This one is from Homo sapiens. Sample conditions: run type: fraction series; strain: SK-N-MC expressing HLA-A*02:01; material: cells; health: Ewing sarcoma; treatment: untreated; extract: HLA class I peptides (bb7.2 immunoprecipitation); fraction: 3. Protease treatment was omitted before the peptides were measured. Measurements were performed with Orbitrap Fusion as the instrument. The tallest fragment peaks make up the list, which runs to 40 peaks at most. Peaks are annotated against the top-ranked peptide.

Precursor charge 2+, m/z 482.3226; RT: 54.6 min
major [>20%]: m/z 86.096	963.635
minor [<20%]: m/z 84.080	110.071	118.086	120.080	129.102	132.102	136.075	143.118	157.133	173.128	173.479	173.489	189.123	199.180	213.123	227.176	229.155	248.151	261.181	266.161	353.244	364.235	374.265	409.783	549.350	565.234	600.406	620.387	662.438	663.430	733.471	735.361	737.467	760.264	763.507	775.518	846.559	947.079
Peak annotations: 118.086 -> y1 +V; 189.123 -> y2 +A; 600.406 -> y6; 737.467 -> y7 +H; 227.176 -> b2 +LL; 364.235 -> b3 +H; 549.350 -> b5 +KG; 662.438 -> b6 +I; 775.518 -> b7 +L; 846.559 -> b8 +A; 199.180 -> a2; 963.635 -> precursor; 84.080 -> immonium K-NH3; 86.096 -> immonium L/I; 110.071 -> immonium H
Call: LLHKGILAV, probability 99%
Theoretical neutral mass: 962.6277 Da; Error: +3.1 ppm; Intensity explained: 77%; Bonds covered: 6 of 8; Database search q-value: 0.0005; Taxon: Homo sapiens; Precursor neutral mass: 962.631 Da